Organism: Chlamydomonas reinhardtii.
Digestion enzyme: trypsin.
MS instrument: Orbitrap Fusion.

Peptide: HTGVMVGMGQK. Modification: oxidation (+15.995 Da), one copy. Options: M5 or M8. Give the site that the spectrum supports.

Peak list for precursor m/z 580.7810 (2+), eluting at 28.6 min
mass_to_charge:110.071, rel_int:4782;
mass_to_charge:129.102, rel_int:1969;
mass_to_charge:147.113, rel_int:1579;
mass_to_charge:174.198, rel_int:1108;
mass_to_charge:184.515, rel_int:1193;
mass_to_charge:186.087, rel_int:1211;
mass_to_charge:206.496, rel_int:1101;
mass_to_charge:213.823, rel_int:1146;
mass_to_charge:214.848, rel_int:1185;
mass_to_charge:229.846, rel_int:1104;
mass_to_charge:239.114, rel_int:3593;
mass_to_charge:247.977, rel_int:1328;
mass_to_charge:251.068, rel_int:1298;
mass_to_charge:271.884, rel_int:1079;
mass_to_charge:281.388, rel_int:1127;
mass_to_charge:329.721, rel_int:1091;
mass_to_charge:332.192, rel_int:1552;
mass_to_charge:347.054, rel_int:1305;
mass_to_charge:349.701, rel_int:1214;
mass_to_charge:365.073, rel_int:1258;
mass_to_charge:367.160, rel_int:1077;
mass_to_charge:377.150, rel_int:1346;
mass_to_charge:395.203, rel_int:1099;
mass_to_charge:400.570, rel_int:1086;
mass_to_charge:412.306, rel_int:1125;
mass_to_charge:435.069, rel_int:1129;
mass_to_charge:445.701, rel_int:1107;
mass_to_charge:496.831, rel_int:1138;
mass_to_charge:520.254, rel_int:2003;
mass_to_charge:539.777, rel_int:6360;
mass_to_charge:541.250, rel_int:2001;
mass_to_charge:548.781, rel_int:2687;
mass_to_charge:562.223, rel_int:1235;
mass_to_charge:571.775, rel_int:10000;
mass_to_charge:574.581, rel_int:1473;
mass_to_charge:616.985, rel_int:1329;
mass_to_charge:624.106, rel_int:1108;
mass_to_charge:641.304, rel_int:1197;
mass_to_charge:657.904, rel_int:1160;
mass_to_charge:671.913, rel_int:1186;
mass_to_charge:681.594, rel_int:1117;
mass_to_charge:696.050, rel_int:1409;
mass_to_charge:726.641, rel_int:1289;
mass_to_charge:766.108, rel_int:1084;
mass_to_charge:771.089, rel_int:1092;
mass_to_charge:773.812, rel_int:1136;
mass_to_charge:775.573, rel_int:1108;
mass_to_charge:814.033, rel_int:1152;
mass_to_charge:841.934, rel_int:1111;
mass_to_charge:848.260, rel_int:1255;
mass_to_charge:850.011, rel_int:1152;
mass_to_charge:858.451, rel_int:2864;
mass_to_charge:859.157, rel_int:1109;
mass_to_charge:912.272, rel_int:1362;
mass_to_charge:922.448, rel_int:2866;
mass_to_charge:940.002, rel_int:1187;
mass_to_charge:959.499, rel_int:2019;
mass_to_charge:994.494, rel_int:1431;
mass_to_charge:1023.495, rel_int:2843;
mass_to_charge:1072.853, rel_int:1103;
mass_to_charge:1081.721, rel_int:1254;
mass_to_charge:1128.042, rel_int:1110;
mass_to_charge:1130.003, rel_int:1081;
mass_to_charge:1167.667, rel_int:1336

The site is M5, and the peptide is written HTGVM(+15.99)VGMGQK. Judged by y5 at 520.254 and b6 at 641.304, the fit is to M5 and not to M8.

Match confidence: 98%
Assigned peaks: y1 147.113 | y3 332.192 | y5 520.254 | y9 922.448 | y10 1023.495 | b2 239.114 | b4 395.203 | b6 641.304 | y1-H2O 129.102 | y9-CH4SO 858.451 | y10-CH4SO 959.499 | precursor-CH4SO(2+) 548.781 | precursor-H2O(2+) 571.775 | immonium H 110.071